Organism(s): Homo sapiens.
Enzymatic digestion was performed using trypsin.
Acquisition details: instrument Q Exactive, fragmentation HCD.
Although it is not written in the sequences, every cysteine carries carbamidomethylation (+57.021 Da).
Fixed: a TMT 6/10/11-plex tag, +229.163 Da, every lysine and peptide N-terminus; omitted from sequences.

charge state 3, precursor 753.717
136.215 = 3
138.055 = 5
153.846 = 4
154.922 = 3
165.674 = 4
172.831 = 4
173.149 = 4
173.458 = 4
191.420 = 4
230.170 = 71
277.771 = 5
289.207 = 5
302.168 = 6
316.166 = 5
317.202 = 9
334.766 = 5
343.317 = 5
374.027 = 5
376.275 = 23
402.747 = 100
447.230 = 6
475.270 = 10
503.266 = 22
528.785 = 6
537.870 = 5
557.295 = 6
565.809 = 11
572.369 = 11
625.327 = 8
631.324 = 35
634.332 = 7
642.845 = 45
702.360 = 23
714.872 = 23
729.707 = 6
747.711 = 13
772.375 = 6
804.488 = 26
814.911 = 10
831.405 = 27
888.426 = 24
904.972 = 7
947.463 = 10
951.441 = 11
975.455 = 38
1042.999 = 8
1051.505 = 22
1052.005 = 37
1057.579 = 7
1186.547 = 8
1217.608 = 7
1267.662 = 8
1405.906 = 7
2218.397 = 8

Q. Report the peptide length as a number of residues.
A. 19 residues in total.

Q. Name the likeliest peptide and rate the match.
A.
1. SGEQAEGSPGGPGDSQGRK: 99%

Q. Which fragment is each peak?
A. 402.747 y5^2, 230.170 intact tag, 642.845 y11^2, 975.455 b8, 631.324 b4, 831.405 b6, 804.488 y5, 888.426 b7, 702.360 b5, 714.872 y13^2, 376.275 y1, 503.266 b3, 747.711 prec-18^3, 565.809 y9^2, 572.369 y3-17, 475.270 a3, 947.463 a8, 814.911 y15^2, 317.202 b1, 1186.547 b11, 1267.662 y11-17, 634.332 y11-17^2, 528.785 y8-17^2, 557.295 y9-17^2, 289.207 a1

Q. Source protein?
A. Cyclin-dependent kinase inhibitor 1 (CDKN1A, P38936), residues 123 to 141.

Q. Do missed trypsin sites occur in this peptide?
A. missed=1; after R18.